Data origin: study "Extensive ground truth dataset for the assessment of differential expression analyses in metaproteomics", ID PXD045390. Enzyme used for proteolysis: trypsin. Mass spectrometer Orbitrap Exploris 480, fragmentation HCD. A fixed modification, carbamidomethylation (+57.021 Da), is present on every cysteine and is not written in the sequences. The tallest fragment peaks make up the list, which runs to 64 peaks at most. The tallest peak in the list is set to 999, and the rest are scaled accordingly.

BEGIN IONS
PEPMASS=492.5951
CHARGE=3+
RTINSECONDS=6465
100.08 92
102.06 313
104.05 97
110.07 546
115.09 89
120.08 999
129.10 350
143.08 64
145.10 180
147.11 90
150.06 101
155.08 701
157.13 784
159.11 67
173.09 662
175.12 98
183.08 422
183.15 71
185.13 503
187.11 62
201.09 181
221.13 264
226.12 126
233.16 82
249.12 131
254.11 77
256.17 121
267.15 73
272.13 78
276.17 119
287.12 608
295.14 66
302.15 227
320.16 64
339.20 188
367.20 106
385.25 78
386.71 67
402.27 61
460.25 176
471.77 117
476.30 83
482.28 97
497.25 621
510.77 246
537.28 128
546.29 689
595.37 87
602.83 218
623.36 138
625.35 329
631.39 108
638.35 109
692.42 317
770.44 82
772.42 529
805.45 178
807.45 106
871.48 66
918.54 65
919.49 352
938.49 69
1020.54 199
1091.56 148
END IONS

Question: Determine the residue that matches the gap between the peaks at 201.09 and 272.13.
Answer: Peak-to-peak difference 71.04; matches alanine (A), residue mass 71.04.

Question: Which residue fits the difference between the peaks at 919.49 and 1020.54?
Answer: The observed gap, 101.05, agrees with the residue mass of threonine (T), 101.05.

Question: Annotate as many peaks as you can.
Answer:
150.06,y1+
287.12,y2+
497.25,y4+
625.35,y5+
772.42,y6+
386.71,y6++
919.49,y7+
460.25,y7++
1020.54,y8+
510.77,y8++
1091.56,y9+
546.29,y9++
602.83,y10++
638.35,y11++
201.09,b2+
272.13,b3+
537.28,y9-H2O++
183.08,b2-H2O+
254.11,b3-H2O+
367.20,b4-H2O+
102.06,a1+
173.09,a2+
115.09,internal-AA-CO
143.08,internal-AA
157.13,internal-AL-CO
185.13,internal-AL
221.13,internal-TF-CO
249.12,internal-TF
256.17,internal-AAL
267.15,internal-FF-CO
276.17,internal-FK
295.14,internal-FF
302.15,internal-ATF-H2O
320.16,internal-ATF
476.30,internal-KPIH
104.05,M immonium
110.07,H immonium
120.08,F immonium

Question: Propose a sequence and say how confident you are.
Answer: EAALATFFKPIHM
Chance of being right: 99%

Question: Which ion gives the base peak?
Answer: For m/z 120.08, the assignment is F immonium: the immonium ion of phenylalanine.

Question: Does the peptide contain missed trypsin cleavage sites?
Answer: None.